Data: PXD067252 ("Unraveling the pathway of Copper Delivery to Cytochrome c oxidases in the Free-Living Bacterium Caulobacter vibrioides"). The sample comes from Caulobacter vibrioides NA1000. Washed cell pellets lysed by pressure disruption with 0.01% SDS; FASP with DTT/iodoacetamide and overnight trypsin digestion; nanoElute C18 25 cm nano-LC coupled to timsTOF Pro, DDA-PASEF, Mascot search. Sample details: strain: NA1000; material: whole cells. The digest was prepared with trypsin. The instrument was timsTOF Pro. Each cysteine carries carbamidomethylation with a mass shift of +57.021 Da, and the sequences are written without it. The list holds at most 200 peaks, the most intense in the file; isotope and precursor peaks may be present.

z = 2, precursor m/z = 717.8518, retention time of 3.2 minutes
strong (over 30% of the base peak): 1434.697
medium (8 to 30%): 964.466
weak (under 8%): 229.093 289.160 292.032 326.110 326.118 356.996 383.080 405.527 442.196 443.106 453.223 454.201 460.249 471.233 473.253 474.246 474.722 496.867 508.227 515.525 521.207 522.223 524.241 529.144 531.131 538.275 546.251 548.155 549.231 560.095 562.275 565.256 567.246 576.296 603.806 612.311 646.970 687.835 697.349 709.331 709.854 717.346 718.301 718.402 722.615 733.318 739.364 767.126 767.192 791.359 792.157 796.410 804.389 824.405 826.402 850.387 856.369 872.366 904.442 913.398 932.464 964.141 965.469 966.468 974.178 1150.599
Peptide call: GGNGGKPQQHNANR
Conf.: 90%
Mods: none; Chemical formula: C56H91N25O20; Calculated mass: 1433.6872 Da; Error: +1.3 ppm; Intensity explained: 75%; Cleavages seen: 6 of 13; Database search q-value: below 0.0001; Protein match: DUF4167 domain-containing protein (CCNA_00920, A0A0H3C6N5); Protein positions: 17-30; Stretches of unproven order: G1-N3, G4-K6, P7-Q8, N11-A12, N13-R14
Fragment ions: 229.093 -> b3, 289.160 -> y2, 326.110 -> b5-NH3, 453.223 -> b6-H2O, 454.201 -> b6-NH3, 471.233 -> b6, 474.246 -> y4, 538.275 -> y9-NH3++, 565.256 -> b12-NH3++, 603.806 -> y11++, 709.331 -> parent-NH3++, 739.364 -> y6, 796.410 -> a9, 824.405 -> b9, 850.387 -> y7-NH3, 964.466 -> y8, 965.469 -> y8 iso1, 966.468 -> y8 iso2, 1434.697 -> parent